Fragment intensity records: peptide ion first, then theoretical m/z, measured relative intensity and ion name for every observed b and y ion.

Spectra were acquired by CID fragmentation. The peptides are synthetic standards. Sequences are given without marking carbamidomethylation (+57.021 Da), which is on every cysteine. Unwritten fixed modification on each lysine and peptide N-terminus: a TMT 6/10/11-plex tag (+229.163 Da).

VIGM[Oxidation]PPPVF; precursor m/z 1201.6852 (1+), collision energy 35
{362.207, 2} = y3
{442.323, 11} = b2
{459.260, 17} = y4
{499.344, 32} = b3
{556.313, 81} = y5
{646.380, 100} = b4
{703.348, 2} = y6
{743.432, 10} = b5
{840.485, 1} = b6
{873.454, 2} = y8
{937.538, 1} = b7
{1036.606, 31} = b8

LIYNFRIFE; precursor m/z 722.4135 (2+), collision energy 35
{295.129, 10} = y2
{343.254, 50} = b1
{356.195, 2} = y5(2+)
{408.213, 2} = y3
{456.338, 45} = b2
{494.748, 1} = y7(2+)
{518.811, 100} = b6(2+)
{551.290, 1} = y8(2+)
{564.314, 10} = y4
{575.353, 29} = b7(2+)
{619.402, 30} = b3
{648.887, 67} = b8(2+)
{711.382, 10} = y5
{733.445, 36} = b4
{825.425, 18} = y6
{880.513, 18} = b5
{988.489, 73} = y7
{1036.614, 3} = b6
{1101.573, 88} = y8
{1149.698, 2} = b7
{1296.767, 1} = b8

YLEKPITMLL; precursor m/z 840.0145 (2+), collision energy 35
{376.226, 5} = y3
{393.234, 8} = b1
{506.318, 6} = b2
{545.339, 3} = b5(2+)
{601.881, 24} = b6(2+)
{635.360, 14} = b3
{643.901, 8} = y9(2+)
{652.405, 50} = b7(2+)
{687.411, 5} = y6
{717.925, 100} = b8(2+)
{774.467, 95} = b9(2+)
{992.618, 12} = b4
{1044.669, 10} = y7
{1173.711, 6} = y8
{1202.755, 3} = b6
{1286.796, 7} = y9
{1303.803, 5} = b7

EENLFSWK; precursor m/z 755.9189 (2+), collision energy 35
{359.213, 37} = b1
{376.276, 46} = y1
{488.255, 57} = b2
{562.355, 55} = y2
{602.298, 51} = b3
{649.387, 100} = y3
{715.382, 66} = b4
{796.456, 89} = y4
{862.451, 66} = b5
{909.540, 28} = y5
{949.483, 40} = b6
{1023.582, 63} = y6
{1135.562, 21} = b7
{1152.625, 39} = y7

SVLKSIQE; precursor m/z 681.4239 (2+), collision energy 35
{276.119, 2} = y2
{317.202, 12} = b1
{389.203, 1} = y3
{416.271, 14} = b2
{417.250, 6} = y5(2+)
{443.810, 31} = b4(2+)
{473.792, 8} = y6(2+)
{487.326, 46} = b5(2+)
{523.326, 2} = y7(2+)
{529.355, 48} = b3
{543.868, 64} = b6(2+)
{607.897, 100} = b7(2+)
{833.493, 17} = y5
{886.613, 7} = b4
{946.577, 20} = y6
{973.645, 5} = b5
{1045.646, 11} = y7
{1086.729, 8} = b6

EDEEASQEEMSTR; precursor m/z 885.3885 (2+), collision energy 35
{276.167, 2} = y2
{359.213, 22} = b1
{363.199, 5} = y3
{376.666, 3} = y6(2+)
{474.240, 100} = b2
{494.239, 40} = y4
{603.282, 34} = b3
{623.282, 42} = y5
{732.325, 57} = b4
{752.324, 15} = y6
{803.362, 47} = b5
{890.394, 11} = b6
{967.415, 31} = y8
{1018.453, 25} = b7
{1038.452, 52} = y9
{1147.495, 45} = b8
{1167.495, 40} = y10
{1276.538, 55} = b9
{1296.537, 99} = y11
{1407.578, 21} = b10
{1411.564, 33} = y12
{1494.610, 10} = b11
{1595.658, 9} = b12

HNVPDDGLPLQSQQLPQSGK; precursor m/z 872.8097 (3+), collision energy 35
{339.200, 2} = b4(2+)
{367.229, 1} = b1
{373.224, 4} = y5(2+)
{376.276, 6} = y1
{429.766, 1} = y6(2+)
{433.297, 5} = y2
{481.272, 2} = b2
{520.329, 5} = y3
{539.280, 2} = b8(2+)
{580.340, 12} = b3
{587.806, 3} = b9(2+)
{601.341, 1} = y9(2+)
{644.348, 1} = b10(2+)
{648.388, 2} = y4
{665.370, 3} = y10(2+)
{721.912, 2} = y11(2+)
{745.441, 100} = y5
{751.894, 3} = b12(2+)
{770.438, 25} = y12(2+)
{792.420, 5} = b5
{815.923, 7} = b13(2+)
{826.980, 2} = y13(2+)
{855.491, 12} = y14(2+)
{858.525, 18} = y6
{879.952, 13} = b14(2+)
{907.447, 12} = b6
{913.004, 1} = y15(2+)
{936.494, 63} = b15(2+)
{964.469, 2} = b7
{970.518, 1} = y16(2+)
{985.021, 3} = b16(2+)
{986.583, 7} = y7
{1019.044, 4} = y17(2+)
{1049.050, 3} = b17(2+)
{1077.553, 33} = b8
{1092.566, 5} = b18(2+)
{1114.642, 3} = y8
{1121.077, 2} = b19(2+)
{1125.600, 1} = y19(2+)
{1201.674, 6} = y9
{1287.689, 4} = b10
{1329.732, 1} = y10
{1415.748, 3} = b11
{1539.869, 1} = y12
{1871.981, 2} = b15

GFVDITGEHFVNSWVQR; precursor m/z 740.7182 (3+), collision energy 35
{287.192, 1} = b1
{303.178, 4} = y2
{402.246, 7} = y3
{434.260, 3} = b2
{533.328, 8} = b3
{586.802, 54} = y9(2+)
{588.325, 19} = y4
{593.309, 87} = b9(2+)
{648.355, 100} = b4
{651.323, 3} = y10(2+)
{666.843, 79} = b10(2+)
{675.357, 24} = y5
{679.834, 11} = y11(2+)
{716.377, 44} = b11(2+)
{730.357, 4} = y12(2+)
{761.440, 21} = b5
{773.399, 23} = b12(2+)
{786.900, 70} = y13(2+)
{789.400, 71} = y6
{816.915, 7} = b13(2+)
{844.413, 4} = y14(2+)
{862.487, 17} = b6
{888.469, 95} = y7
{893.947, 2} = y15(2+)
{909.954, 3} = b14(2+)
{919.509, 16} = b7
{959.488, 14} = b15(2+)
{967.481, 2} = y16(2+)
{1023.518, 14} = b16(2+)
{1035.537, 79} = y8
{1048.551, 82} = b8
{1172.596, 14} = y9
{1185.610, 3} = b9
{1301.639, 1} = y10
{1358.660, 4} = y11

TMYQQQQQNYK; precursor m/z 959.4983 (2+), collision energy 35
{331.218, 10} = b1
{376.276, 38} = y1
{462.258, 13} = b2
{539.339, 15} = y2
{625.322, 20} = b3
{653.382, 15} = y3
{753.380, 59} = b4
{781.441, 26} = y4
{794.393, 16} = y10(2+)
{881.439, 25} = b5
{909.499, 100} = y5
{1009.497, 33} = b6
{1037.558, 28} = y6
{1137.556, 18} = b7
{1165.616, 11} = y7
{1265.615, 13} = b8
{1293.675, 23} = y8
{1379.657, 18} = b9
{1456.738, 10} = y9
{1542.721, 15} = b10
{1587.779, 7} = y10

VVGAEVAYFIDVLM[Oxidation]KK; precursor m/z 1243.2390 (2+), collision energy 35
{376.276, 8} = y1
{428.307, 15} = b2
{485.328, 8} = b3
{556.366, 15} = b4
{685.408, 54} = b5
{733.534, 15} = y2
{784.477, 46} = b6
{855.514, 54} = b7
{880.569, 15} = y3
{901.039, 15} = y11(2+)
{993.653, 23} = y4
{1018.577, 46} = b8
{1029.589, 15} = y14(2+)
{1055.605, 15} = b15(2+)
{1079.123, 31} = y15(2+)
{1092.722, 62} = y5
{1165.646, 69} = b9
{1207.748, 38} = y6
{1278.729, 38} = b10
{1320.833, 23} = y7
{1393.756, 100} = b11
{1467.901, 38} = y8
{1492.825, 23} = b12
{1605.909, 23} = b13
{1630.964, 46} = y9
{1702.001, 31} = y10
{1801.070, 15} = y11

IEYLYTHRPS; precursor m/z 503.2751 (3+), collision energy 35
{203.103, 8} = y2
{248.635, 20} = y4(2+)
{299.159, 21} = y5(2+)
{343.254, 1} = b1
{359.204, 17} = y3
{380.690, 33} = y6(2+)
{437.233, 6} = y7(2+)
{472.297, 24} = b2
{496.263, 34} = y4
{518.764, 13} = y8(2+)
{575.311, 5} = b7(2+)
{597.310, 81} = y5
{635.360, 75} = b3
{653.361, 41} = b8(2+)
{748.444, 100} = b4
{760.374, 48} = y6
{873.458, 2} = y7
{911.508, 21} = b5
{1012.555, 6} = b6